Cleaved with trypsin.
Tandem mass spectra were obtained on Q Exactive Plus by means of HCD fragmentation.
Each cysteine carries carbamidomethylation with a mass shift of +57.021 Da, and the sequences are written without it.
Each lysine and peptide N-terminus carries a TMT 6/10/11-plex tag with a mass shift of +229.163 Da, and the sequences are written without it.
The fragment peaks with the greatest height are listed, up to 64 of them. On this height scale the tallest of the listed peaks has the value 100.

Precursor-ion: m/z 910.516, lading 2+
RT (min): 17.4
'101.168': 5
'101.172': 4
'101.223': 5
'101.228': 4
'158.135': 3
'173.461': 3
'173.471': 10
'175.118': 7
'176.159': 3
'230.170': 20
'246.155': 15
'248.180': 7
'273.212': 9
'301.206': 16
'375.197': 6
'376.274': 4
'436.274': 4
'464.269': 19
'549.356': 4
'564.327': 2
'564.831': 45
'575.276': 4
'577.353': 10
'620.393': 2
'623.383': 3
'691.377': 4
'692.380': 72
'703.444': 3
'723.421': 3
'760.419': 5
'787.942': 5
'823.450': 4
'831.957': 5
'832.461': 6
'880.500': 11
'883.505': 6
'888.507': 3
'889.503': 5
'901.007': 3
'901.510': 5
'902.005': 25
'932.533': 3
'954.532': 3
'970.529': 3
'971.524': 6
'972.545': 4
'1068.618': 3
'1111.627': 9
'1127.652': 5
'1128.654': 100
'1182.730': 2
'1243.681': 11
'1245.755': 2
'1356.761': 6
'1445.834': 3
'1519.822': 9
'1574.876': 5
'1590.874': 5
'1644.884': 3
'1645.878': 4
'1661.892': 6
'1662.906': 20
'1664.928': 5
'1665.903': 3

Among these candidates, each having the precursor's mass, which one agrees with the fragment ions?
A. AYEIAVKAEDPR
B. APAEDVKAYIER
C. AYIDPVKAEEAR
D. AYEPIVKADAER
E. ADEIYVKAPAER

C, i.e. AYIDPVKAEEAR. Per candidate, the matched b and y ions number 7 for A, 5 for B, 22 for C, 10 for D and 8 for E.

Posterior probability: 99%
Peak identities: 1128.654: y8, 692.380: b4, 564.831: y8(2+), 902.005: precursor-NH3(2+), 230.170: intact tag, 464.269: b2, 301.206: b1, 246.155: y2, 1243.681: y9, 577.353: b3, 1111.627: y8-NH3, 1519.822: y11, 273.212: a1, 175.118: y1, 375.197: y3, 883.505: internal PVKAEE, 1356.761: y10, 787.942: b10(2+), 901.510: precursor-H2O(2+), 1574.876: b10, 760.419: y11(2+), 549.356: a3, 436.274: a2, 575.276: y5, 932.533: y6, 1445.834: b9, 623.383: b7(2+), 888.507: b6, 723.421: b9(2+), 1245.755: b7